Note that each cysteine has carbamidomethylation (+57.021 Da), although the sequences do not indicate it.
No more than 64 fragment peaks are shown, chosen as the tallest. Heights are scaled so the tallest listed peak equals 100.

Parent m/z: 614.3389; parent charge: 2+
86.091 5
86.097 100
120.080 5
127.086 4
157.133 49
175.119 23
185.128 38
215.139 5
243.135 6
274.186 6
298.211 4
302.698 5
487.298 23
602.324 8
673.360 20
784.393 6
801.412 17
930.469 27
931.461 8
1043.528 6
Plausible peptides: {"ALIEQADAAGLR": 0.99}
Intensity explained: 89%
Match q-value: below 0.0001
Precursor neutral mass: 1226.663 Da
Assigned peaks:
| m/z | ion |
|---|---|
| 86.097 | imm(L/I) |
| 157.133 | a2 |
| 185.128 | b2 |
| 930.469 | y9 |
| 175.119 | y1 |
| 487.298 | y5 |
| 673.360 | y7 |
| 801.412 | y8 |
| 602.324 | y6 |
| 784.393 | y8-NH3 |
| 243.135 | internal IE |
| 215.139 | internal IE-CO |
| 298.211 | b3 |

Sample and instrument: This sample is of Microbacterium sp. LEw-1055 origin. Proteolytic enzyme: trypsin. Acquired on Q Exactive HF.